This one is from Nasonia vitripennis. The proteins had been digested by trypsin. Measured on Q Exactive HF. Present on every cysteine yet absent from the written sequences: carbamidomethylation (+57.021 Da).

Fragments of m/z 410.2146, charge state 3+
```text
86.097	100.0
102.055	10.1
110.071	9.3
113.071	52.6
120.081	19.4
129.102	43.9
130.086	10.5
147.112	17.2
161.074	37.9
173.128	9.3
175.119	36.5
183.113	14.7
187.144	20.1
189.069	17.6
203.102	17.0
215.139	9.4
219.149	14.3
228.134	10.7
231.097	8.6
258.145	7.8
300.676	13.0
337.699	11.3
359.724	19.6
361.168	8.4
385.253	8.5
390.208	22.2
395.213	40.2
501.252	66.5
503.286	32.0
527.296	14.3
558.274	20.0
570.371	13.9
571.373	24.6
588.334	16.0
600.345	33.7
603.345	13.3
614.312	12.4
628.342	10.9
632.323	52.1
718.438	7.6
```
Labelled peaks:
m/z 175.119: y1
m/z 337.699: y5++
m/z 395.213: y6++
m/z 501.252: y8++
m/z 558.274: y9++
m/z 228.134: b2
m/z 86.097: Imm-L/I
m/z 102.055: Imm-E
Hits:
1. INPDDRETIR, probability 0.99
Mods: none; Theoretical neutral mass: 1227.6208 Da; Share of listed intensity explained: 33%; Bond coverage: 5 of 9; Residues the ladder does not order: P3-D4, R6-I9